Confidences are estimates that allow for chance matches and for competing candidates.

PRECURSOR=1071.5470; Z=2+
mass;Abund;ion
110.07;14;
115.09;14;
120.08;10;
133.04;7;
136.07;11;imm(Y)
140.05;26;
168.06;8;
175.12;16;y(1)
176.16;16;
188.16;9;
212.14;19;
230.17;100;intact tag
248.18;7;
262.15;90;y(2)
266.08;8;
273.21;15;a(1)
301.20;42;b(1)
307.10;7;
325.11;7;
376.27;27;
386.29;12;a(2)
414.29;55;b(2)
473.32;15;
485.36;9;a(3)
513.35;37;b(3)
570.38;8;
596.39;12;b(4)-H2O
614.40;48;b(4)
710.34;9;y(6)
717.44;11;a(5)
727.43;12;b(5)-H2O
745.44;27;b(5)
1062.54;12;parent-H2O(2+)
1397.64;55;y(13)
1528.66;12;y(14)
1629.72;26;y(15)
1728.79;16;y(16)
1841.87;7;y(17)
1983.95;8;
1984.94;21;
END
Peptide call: [+229.1629]-ALVTMPSLSSSEYLGDSR, probability 90%
Formula: C89[13C]4H153N22[15N]O32S | Theoretical neutral mass: 2141.0877 Da | Intensity explained: 73% | Cleavages seen: 8 of 17 | Source protein: Uncharacterized protein (NEMVEDRAFT_v1g97735, A7RYH0) | Precursor neutral mass: 2141.079 Da | Order not shown by the fragments: P6-E12, Y13-D16

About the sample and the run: The sample was obtained from Nematostella vectensis. Digested with trypsin. Measured on Q Exactive.